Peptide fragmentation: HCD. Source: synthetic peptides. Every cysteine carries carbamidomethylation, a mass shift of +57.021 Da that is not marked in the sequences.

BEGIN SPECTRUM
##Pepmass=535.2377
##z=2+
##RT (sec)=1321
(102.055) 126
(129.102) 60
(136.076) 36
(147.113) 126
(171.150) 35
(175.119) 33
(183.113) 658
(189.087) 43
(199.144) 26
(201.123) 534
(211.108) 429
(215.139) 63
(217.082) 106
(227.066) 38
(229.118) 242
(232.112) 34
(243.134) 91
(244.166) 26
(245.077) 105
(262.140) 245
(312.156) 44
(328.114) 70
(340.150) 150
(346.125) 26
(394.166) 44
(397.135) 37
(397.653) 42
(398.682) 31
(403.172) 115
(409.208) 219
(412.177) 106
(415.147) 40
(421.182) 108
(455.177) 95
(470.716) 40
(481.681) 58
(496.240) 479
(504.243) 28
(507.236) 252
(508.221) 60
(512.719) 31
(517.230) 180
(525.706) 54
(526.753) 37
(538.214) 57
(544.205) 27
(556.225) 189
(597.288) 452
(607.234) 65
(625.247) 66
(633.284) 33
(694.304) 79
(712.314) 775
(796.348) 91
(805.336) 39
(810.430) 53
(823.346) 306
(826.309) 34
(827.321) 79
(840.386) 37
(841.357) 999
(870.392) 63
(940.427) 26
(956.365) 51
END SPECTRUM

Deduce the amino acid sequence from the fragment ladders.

Precursor m/z 535.2377, charge 2+, neutral mass 1068.461 Da.

y ions in order from the C-terminus, measured from water plus a proton (19.018):
y1 147.113: +128.095 = K
y2 262.140: +115.027 = D
y3 409.208: +147.068 = F
y4 496.240: +87.032 = S
y5 597.288: +101.048 = T
y6 712.314: +115.026 = D
y7 841.357: +129.043 = E
y8 940.427: +99.070 = V
From the last y ion to the intact peptide (MH+): 129.04 = E

This spectrum was matched to EVEDTSFDK, which has a computed mass of 1068.461 Da.

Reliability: 99%
Fragment assignments: 102.055 [a1], 129.102 [y1-H2O], 147.113 [y1], 189.087 [internal TS], 201.123 [a2], 211.108 [b2-H2O], 217.082 [internal DT], 227.066 [internal ED-H2O], 229.118 [b2], 245.077 [internal ED], 262.140 [y2], 328.114 [internal EDT-H2O], 340.150 [b3-H2O], 346.125 [internal EDT], 409.208 [y3], 412.177 [y7-H2O^2], 421.182 [y7^2], 455.177 [b4-H2O], 470.716 [y8^2], 496.240 [y4], 556.225 [b5-H2O], 597.288 [y5], 694.304 [y6-H2O], 712.314 [y6], 823.346 [y7-H2O], 841.357 [y7], 940.427 [y8]